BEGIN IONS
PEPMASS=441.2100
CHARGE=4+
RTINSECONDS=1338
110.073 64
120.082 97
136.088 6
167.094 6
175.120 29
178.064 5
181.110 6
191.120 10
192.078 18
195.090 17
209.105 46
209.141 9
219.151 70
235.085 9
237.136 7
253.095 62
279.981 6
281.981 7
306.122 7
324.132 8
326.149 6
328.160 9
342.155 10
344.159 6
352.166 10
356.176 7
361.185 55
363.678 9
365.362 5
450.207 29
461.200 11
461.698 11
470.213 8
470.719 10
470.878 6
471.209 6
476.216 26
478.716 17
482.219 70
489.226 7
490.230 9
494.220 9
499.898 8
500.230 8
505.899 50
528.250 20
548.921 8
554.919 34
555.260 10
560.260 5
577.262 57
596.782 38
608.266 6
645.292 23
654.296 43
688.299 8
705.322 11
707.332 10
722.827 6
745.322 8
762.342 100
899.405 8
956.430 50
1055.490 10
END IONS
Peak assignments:
175.120 → y1
361.185 → y3
490.230 → y4
577.262 → y5
705.322 → y6
762.342 → y7
899.405 → y8
450.207 → y8 2+
956.430 → y9
478.716 → y9 2+
1055.490 → y10
528.250 → y10 2+
596.782 → y11 2+
654.296 → y12 2+
722.827 → y13 2+
482.219 → y13 3+
505.899 → y14 3+
554.919 → y15 3+
707.332 → b6
344.159 → y3-NH3
688.299 → y6-NH3
745.322 → y7-NH3
645.292 → y12-H2O 2+
219.151 → a2
167.094 → int. GH-CO
181.110 → int. AH-CO
195.090 → int. GH
209.105 → int. AH
209.141 → int. HV-CO
237.136 → int. HV
253.095 → int. HD
324.132 → int. AHD
352.166 → int. DHV
356.176 → int. FAH
489.226 → int. HDHV
110.073 → imm. H
120.082 → imm. F
Assignment: VFAHDHVGHGQSEGER 0.99
Modified residues: none
Chemical formula: C74H108N26O25
Calculated mass: 1760.7979 Da
Intensity explained: 82%
Bond coverage: 14 of 15
Source protein: Monoglyceride lipase (MGLL, Q99685)
Position in protein: 72-87
Taxon: Homo sapiens
Stretches of unproven order: G14-E15

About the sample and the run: Sample from Homo sapiens. The spectra were recorded with HCD fragmentation.